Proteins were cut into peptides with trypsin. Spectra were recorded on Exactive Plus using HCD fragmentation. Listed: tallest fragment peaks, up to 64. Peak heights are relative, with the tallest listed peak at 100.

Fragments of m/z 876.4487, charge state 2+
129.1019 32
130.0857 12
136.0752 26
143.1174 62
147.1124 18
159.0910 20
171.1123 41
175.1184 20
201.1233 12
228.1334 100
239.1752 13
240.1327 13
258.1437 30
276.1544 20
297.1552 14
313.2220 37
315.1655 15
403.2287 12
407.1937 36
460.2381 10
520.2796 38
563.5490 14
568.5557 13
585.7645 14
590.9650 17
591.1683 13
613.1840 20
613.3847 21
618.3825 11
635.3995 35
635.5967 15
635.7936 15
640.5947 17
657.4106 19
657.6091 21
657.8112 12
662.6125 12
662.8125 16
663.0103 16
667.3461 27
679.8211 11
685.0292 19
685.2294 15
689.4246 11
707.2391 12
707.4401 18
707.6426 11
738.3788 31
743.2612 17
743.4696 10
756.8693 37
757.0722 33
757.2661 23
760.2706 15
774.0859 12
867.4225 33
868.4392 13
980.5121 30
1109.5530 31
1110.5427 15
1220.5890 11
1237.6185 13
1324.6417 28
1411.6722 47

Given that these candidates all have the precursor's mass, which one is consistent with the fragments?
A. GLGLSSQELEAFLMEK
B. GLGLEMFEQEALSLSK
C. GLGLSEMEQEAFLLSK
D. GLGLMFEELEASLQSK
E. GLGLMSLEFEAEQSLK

GLGLSSQELEAFLMEK, choice A. b and y ion matches: 14 for A, 5 for B, 5 for C, 4 for D and 4 for E.

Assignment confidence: very high
Peak identities: 129.10 y1-18 | 130.09 y1-17 | 143.12 a2 | 147.11 y1 | 171.11 b2 | 201.12 LS internal | 228.13 b3 | 258.14 y2-18 | 276.15 y2 | 407.19 y3 | 520.28 y4 | 667.35 y5 | 738.38 y6 | 867.42 y7 | 868.44 b9-17 | 980.51 y8 | 1109.55 y9 | 1220.59 y10-17 | 1237.62 y10 | 1324.64 y11 | 1411.67 y12